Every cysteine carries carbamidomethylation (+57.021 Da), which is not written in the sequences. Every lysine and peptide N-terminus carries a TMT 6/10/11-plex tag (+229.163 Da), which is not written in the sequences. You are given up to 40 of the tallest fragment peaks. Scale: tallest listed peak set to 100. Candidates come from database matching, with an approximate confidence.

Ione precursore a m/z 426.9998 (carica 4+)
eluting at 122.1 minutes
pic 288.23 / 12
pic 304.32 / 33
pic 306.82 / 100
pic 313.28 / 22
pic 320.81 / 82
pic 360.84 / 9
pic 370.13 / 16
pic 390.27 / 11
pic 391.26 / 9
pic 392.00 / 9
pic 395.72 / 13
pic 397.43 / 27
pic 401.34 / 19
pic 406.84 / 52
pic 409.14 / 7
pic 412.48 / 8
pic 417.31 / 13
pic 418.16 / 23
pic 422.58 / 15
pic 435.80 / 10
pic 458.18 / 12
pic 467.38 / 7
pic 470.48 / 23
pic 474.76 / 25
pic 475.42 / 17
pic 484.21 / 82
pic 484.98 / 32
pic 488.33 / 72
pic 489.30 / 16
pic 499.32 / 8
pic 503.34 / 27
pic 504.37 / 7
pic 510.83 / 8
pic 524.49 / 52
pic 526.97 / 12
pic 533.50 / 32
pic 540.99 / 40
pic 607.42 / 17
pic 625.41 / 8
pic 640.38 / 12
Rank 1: CLHVDLLHSILR
P(correct): 0.99
Molecular formula: C73[13C]4H130N21[15N]O19S; Monoisotopic mass: 1703.9708 Da; Error: -0.4 ppm; Bonds covered: 7 of 11; Protein match: Multidrug resistance-associated protein 1 (ABCC1, P33527); Position in protein: 1047-1058; Neutral mass: 1703.970 Da; Residues whose order the peaks leave open: V4-L7, L11-R12
Peak annotations: y2 = 288.23, b3(2+) = 320.81, y6(2+) or b4(2+) = 370.13, b1 = 390.27, y3 = 401.34, b8(3+) = 406.84, b6(2+) or y8(2+) = 484.21, y4 = 488.33, y4 13C = 489.30, b2 = 503.34, b2 13C = 504.37, y9(2+) = 533.50, b7(2+) = 540.99, y5-H2O = 607.42, y5 = 625.41, b3 = 640.38

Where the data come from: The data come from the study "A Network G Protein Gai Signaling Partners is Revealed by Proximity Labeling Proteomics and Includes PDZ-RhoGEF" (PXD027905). Biological source: Homo sapiens. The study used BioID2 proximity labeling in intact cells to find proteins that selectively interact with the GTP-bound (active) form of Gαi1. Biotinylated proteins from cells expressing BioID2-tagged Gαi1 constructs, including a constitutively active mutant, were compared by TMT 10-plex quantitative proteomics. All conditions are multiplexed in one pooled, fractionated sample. enzyme=trypsin. The fragmentation method was CID, and the measurements were made on Orbitrap Fusion. Fragment masses are of low resolution, good to about 0.5 m/z.